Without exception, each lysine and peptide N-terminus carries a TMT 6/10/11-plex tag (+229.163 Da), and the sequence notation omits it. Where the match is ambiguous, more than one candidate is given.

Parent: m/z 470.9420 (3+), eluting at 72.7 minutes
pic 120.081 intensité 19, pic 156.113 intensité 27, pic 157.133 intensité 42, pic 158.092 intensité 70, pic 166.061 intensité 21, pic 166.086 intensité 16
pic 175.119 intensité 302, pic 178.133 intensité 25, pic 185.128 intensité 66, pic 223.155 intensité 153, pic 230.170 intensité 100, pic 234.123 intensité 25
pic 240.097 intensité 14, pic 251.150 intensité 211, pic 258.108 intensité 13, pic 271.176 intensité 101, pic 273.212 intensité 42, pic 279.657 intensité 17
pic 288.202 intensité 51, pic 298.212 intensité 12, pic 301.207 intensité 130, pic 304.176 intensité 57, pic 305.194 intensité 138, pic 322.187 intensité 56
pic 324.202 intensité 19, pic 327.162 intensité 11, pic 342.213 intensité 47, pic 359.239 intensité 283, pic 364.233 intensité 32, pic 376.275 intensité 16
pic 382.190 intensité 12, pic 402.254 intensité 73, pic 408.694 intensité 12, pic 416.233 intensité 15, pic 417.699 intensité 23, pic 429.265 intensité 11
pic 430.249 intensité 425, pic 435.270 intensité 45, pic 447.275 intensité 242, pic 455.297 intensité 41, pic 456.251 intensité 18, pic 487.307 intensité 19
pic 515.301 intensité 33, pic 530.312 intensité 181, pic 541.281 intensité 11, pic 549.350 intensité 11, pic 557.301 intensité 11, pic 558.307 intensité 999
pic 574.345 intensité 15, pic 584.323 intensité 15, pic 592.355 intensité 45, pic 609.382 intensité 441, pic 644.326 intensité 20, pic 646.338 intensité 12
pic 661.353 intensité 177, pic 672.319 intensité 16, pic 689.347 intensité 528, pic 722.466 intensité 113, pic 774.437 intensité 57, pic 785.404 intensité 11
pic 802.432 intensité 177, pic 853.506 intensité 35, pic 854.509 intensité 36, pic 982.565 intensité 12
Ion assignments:
175.119  y1
288.202  y2
359.239  y3
609.382  y5
305.194  y5 2+
722.466  y6
853.506  y7
301.207  b1
430.249  b2
558.307  b3
689.347  b4
802.432  b5
158.092  y1-NH3
271.176  y2-NH3
342.213  y3-NH3
455.297  y4-NH3
592.355  y5-NH3
541.281  b3-NH3
672.319  b4-NH3
785.404  b5-NH3
273.212  a1
402.254  a2
530.312  a3
661.353  a4
774.437  a5
157.133  internal LA-CO
185.128  internal LA
223.155  internal LH-CO
240.097  internal EQ-H2O
251.150  internal LH
258.108  internal EQ
298.212  internal LAL
322.187  internal HLA
364.233  internal LHL
382.190  internal MLH
435.270  internal LHLA
230.170  tag ion
854.509  y7 isotope
Peptide: AEQMLHLALR (99%)
Error: +1.8 ppm
Intensity explained: 88%
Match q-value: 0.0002
Source protein: Tetratricopeptide repeat protein 19 homolog, mitochondrial (Ttc19, Q8SYD0)
Protein's organism: Drosophila melanogaster
Observed mass: 1409.804 Da
Order not shown by the fragments: H6-L7

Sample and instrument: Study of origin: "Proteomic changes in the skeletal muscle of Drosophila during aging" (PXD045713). The origin of the sample is Drosophila melanogaster. Sample conditions: run type: fraction series; strain: w1118; material: thorax (skeletal muscle), male; mixed conditions: age 1 week and 8 weeks; fraction: 2. The sample was digested using trypsin. Fragment spectra were generated by HCD and measured on Orbitrap Fusion.